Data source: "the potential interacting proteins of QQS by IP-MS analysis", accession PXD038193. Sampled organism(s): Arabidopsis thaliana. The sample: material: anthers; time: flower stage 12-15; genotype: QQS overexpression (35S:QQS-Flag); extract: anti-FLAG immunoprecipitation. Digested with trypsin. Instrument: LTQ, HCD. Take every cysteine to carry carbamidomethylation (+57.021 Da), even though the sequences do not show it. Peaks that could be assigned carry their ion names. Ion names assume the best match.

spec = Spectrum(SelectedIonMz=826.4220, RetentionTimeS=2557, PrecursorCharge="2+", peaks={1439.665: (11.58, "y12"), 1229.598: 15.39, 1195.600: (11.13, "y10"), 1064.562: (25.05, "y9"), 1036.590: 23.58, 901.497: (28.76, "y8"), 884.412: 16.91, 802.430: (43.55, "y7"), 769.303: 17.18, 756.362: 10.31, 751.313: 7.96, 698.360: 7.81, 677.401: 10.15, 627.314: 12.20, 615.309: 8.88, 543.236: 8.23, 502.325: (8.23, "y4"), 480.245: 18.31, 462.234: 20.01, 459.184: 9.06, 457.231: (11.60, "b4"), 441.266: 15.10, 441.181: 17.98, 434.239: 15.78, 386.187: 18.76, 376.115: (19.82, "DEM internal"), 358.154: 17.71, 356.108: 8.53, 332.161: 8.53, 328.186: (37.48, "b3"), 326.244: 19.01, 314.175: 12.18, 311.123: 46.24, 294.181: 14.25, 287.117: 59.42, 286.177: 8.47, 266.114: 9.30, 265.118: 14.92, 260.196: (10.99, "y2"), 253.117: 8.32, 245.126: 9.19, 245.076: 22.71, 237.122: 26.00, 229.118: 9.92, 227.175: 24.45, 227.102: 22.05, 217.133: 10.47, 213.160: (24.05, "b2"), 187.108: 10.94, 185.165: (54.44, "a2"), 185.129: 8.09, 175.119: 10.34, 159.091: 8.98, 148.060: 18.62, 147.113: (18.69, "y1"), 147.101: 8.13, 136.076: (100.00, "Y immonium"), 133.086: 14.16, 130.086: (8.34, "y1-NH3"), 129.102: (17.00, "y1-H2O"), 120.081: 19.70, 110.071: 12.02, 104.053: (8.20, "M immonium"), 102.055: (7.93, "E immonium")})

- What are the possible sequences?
  VLDEMYVGQDELIK (high)